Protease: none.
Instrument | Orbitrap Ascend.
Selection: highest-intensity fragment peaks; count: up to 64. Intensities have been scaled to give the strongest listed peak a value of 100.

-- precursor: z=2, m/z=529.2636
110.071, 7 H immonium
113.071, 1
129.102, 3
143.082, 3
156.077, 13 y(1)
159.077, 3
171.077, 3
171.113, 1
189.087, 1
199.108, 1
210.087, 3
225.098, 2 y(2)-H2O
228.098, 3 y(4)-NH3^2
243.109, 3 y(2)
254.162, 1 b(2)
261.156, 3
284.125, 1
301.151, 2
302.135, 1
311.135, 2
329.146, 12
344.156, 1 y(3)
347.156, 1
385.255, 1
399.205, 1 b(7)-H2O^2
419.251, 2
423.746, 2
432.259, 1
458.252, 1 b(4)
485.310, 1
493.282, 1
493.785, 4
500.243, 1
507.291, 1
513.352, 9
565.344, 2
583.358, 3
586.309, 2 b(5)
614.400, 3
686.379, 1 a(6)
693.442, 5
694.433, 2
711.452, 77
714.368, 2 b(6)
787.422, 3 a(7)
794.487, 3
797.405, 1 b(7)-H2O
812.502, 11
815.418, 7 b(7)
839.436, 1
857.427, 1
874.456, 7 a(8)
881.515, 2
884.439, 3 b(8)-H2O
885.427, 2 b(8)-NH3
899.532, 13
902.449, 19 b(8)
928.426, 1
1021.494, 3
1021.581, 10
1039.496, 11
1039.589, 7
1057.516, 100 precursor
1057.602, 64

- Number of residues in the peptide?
  9 residues.

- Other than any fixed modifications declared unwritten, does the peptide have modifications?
  No, none to report.

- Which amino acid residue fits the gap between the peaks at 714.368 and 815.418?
  The two peaks differ by 101.050; this matches threonine (T), residue mass 101.048.

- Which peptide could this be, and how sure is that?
  - RPGFQQTSH: very high
Likely co-fragmented peptide: ASSTPTPIRK [z=2] - 159.077 b(2), 347.156 b(4), 513.352 y(4), 614.400 y(5), 711.452 y(6), 812.502 y(7), 899.532 y(8)